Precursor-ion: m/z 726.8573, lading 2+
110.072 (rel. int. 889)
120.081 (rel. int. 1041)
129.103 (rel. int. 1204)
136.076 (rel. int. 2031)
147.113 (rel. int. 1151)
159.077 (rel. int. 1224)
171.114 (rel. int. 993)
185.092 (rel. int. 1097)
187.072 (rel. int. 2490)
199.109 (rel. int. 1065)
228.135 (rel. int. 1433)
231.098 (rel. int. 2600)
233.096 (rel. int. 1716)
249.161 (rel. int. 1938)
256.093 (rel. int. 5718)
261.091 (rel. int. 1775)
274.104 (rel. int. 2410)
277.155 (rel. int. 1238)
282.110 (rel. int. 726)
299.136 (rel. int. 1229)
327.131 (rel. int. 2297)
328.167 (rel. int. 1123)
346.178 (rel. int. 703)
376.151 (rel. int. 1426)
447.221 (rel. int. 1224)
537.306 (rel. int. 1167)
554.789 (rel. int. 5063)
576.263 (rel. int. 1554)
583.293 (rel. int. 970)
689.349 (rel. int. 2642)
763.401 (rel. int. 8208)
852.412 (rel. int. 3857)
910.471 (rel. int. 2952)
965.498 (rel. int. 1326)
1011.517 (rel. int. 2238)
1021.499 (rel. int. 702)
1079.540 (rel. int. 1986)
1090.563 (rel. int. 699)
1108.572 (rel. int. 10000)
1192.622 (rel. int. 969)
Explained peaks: y1 +K (147.11); y5 (537.31); y7 +PE (763.40); y8 +F (910.47); y9 +T (1011.52); y10 +P (1108.57); y10++ (554.79); b2 +GE (187.07); b3 +S (274.10); y1-H2O (129.10); y8-NH3++ (447.22); y10-H2O (1090.56); b3-H2O (256.09); b4-H2O (327.13); a2 (159.08); internal PT-CO (171.11); internal PT (199.11); internal PTF-H2O (328.17); internal PTF (346.18); Imm-F (120.08)
Possible sequences:
1. GESAPTFPESFGVK (99%)
Precursor mass error: +4.7 ppm; Intensity explained: 62%; Source protein: ADP-ribosylhydrolase ARH1 (ADPRH, P54922)

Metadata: Sample species: Homo sapiens. Fragmentation technique: HCD.